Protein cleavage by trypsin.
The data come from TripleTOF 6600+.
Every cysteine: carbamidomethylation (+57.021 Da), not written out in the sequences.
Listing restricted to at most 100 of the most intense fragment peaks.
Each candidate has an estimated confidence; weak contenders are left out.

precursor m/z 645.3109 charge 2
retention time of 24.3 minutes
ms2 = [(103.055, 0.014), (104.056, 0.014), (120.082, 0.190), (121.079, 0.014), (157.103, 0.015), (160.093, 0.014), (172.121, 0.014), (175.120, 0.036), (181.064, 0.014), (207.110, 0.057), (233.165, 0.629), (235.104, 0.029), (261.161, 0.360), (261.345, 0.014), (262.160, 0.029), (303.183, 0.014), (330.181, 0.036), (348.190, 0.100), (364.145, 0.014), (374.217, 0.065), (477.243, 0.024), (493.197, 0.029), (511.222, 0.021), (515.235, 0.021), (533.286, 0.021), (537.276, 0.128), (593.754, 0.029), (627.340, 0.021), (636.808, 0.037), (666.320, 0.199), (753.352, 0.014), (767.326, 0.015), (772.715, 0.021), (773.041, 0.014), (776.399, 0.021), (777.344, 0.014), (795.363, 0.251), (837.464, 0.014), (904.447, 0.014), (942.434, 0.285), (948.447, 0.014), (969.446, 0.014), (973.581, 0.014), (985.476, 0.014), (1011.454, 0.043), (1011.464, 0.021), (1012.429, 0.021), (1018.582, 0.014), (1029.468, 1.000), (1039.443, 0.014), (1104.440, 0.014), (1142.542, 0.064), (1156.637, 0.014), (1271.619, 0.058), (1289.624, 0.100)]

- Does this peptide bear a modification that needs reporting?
  Nope.

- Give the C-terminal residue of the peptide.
  Arginine (R)

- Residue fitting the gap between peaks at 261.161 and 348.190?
  The peaks are 87.029 apart, matching serine (S) with residue mass 87.032.

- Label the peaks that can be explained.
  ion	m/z
y1+ +R	175.120
y2+ +Q	303.183
y3+ +A	374.217
y4+ +Y	537.276
y5+ +E	666.320
y6+ +E	795.363
y7+ +F	942.434
y8+ +S	1029.468
y8++	515.235
y9+ +L	1142.542
b2+ +FL	261.161
b3+ +S	348.190
b6+ +FEE	753.352
y6-H2O+	777.344
y8-H2O+	1011.454
y8-NH3+	1012.429
b3-H2O+	330.181
b4-H2O+	477.243
b8-H2O+	969.446
a2+	233.165
parent-NH3++	636.808
parent+	1289.624
int SFEE	493.197
immonium F	120.082

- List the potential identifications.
  #1 FLSFEEYAQR - confident, 99%

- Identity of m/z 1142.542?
  It is y9+ at m/z 1142.542: the last 9 residues (LSFEEYAQR), charge 1+.

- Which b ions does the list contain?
  b2, b3 and b6.

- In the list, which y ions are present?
  y1, y2, y3, y4, y5, y6, y7, y8 and y9.